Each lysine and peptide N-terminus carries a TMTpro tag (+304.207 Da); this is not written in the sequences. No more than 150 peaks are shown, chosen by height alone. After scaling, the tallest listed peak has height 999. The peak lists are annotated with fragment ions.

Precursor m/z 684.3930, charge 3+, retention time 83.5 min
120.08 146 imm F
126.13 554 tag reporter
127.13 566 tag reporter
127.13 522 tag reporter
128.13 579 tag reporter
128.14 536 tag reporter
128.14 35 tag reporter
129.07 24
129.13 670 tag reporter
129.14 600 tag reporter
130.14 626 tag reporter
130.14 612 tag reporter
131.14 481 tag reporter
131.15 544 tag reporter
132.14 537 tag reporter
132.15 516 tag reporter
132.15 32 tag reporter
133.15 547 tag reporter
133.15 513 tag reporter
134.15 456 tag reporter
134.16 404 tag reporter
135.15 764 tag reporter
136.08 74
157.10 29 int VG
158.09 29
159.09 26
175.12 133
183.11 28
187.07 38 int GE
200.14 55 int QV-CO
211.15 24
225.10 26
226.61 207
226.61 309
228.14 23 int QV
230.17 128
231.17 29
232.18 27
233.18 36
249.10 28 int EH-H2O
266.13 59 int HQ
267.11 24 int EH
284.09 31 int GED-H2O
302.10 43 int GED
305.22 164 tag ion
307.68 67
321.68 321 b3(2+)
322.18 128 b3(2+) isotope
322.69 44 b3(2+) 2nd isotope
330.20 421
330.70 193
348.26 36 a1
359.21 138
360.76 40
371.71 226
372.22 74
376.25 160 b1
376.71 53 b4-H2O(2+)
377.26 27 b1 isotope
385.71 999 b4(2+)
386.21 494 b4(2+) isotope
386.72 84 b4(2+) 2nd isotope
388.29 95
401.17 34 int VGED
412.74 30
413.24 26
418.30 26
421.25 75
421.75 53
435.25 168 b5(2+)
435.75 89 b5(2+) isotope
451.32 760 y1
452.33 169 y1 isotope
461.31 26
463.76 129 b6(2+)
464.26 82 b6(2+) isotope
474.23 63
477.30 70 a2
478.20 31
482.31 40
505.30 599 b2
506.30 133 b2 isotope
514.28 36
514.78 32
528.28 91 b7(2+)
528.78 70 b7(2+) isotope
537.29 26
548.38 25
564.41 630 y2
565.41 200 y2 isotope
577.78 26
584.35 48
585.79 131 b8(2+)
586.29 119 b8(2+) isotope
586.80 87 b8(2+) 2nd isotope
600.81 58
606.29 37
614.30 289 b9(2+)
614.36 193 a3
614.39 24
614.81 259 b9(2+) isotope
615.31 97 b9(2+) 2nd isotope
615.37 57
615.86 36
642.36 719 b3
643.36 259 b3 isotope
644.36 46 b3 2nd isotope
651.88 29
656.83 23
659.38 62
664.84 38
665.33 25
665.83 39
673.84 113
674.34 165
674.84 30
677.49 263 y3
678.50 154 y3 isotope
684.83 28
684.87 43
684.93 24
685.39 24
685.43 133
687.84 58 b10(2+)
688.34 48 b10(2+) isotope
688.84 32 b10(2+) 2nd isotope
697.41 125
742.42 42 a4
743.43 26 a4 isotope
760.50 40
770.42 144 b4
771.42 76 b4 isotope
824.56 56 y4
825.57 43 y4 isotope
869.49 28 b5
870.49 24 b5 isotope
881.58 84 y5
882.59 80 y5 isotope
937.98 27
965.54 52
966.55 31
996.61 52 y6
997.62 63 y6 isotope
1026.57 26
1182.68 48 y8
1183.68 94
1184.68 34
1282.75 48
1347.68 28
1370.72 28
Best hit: AEHQVGEDGFLLK (prob. 99%)
PTMs: only the fixed ones
Calculated mass: 2050.1344 Da
Precursor mass error: +11.1 ppm

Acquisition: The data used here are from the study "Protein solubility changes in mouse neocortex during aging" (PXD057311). The sample originates from Mus musculus. Sample conditions: run type: fraction series; material: neocortex; fraction: basic pH fraction 64. The protease used was trypsin. Instrument and fragmentation method: Orbitrap Exploris 480, HCD.